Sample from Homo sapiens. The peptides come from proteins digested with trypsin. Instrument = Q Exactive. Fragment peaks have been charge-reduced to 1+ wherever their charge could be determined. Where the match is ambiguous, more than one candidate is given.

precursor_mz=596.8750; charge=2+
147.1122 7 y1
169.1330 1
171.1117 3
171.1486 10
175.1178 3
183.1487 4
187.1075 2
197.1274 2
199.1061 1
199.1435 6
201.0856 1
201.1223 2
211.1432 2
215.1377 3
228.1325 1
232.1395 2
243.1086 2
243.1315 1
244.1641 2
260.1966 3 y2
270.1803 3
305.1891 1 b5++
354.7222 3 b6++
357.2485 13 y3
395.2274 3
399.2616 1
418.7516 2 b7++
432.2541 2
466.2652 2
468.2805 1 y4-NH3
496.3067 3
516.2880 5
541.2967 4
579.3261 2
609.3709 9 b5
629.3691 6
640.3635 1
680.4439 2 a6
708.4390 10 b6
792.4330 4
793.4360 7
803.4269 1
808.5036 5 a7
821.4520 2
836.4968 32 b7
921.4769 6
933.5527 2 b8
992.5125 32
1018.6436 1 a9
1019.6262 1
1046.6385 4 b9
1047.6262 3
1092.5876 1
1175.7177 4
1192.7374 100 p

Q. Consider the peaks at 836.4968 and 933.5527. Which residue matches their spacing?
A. The two peaks differ by 97.0559; this matches proline (P), residue mass 97.0528.

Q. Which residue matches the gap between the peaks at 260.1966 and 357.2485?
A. Between the peaks lies a gap of 97.0519, matching proline (P), for which the residue mass is 97.0528.

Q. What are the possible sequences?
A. RPEILVQPLK, 99%

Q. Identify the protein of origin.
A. MAGUK p55 subfamily member 7 (MPP7, Q5T2T1), residues 302 to 311.

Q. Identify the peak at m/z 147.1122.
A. m/z: 147.1122 | Ion: y1 | Description: the last residue (K), charge 1+